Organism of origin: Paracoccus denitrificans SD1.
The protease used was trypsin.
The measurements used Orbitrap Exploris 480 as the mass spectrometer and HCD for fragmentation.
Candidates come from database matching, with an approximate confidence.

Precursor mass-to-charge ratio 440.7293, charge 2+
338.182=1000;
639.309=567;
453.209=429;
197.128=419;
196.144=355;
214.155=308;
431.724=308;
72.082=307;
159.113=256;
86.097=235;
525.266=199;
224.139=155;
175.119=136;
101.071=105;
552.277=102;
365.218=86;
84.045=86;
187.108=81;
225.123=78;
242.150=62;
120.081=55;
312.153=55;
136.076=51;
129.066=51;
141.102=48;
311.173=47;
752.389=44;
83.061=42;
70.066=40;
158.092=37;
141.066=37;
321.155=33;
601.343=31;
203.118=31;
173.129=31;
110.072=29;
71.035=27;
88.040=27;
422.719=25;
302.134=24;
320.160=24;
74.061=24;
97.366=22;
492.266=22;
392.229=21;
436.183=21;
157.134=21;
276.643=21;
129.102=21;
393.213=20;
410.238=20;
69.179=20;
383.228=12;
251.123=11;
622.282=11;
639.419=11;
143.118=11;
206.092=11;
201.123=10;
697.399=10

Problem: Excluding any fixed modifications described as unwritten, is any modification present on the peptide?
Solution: No modification to report.

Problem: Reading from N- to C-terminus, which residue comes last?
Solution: That is arginine (R).

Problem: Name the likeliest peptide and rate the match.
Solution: QLSVDYR (high)

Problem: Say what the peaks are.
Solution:
338.182	y2+
639.309	y5+
453.209	y3+
214.155	a2+
431.724	prec-H2O++
72.082	V immonium
159.113	int(SV-CO)
86.097	L/I immonium
525.266	b5-H2O+
224.139	b2-H2O+
175.119	y1+
101.071	a1+
552.277	y4+
84.045	Q-NH3 immonium
187.108	int(SV)
225.123	b2-NH3+
242.150	b2+
312.153	b3-NH3+
136.076	Y immonium
311.173	b3-H2O+
752.389	y6+
158.092	y1-NH3+
321.155	y2-NH3+
173.129	int(LS-CO)
88.040	D immonium
302.134	int(SVD)
320.160	y5++
436.183	y3-NH3+
276.643	y4++
410.238	b4-H2O+
622.282	y5-NH3+
201.123	int(LS)

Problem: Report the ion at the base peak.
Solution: m/z 338.182, ion y2+, the last 2 residues (YR), charge 1+.

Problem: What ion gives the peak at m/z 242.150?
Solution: m/z 242.150 represents b2+, namely the first 2 residues (QL), charge 1+.